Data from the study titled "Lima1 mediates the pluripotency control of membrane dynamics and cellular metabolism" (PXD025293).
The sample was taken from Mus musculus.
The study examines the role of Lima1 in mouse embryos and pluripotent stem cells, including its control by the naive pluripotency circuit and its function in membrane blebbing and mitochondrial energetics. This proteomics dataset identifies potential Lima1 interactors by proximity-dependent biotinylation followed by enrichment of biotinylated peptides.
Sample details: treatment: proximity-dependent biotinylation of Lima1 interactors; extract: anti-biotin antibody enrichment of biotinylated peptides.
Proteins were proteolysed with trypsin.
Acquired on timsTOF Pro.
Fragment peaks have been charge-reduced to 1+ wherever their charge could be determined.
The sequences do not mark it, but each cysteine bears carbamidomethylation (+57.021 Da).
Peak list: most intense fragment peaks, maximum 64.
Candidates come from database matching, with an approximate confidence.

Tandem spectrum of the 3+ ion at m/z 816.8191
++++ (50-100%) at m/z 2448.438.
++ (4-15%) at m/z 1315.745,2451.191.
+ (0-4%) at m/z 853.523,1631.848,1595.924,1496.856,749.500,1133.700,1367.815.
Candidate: VRPVALIPSSIPHEVPQILINR
Confidence: uncertain, 60%
Alternatives: another sequence or form, uncertain, 40%
Matched peaks: y7 at 853.523, y11 at 1315.745, b7 at 749.500, b11 at 1133.700, b13 at 1367.815, b14 at 1496.856, b15 at 1595.924, precursor at 2448.438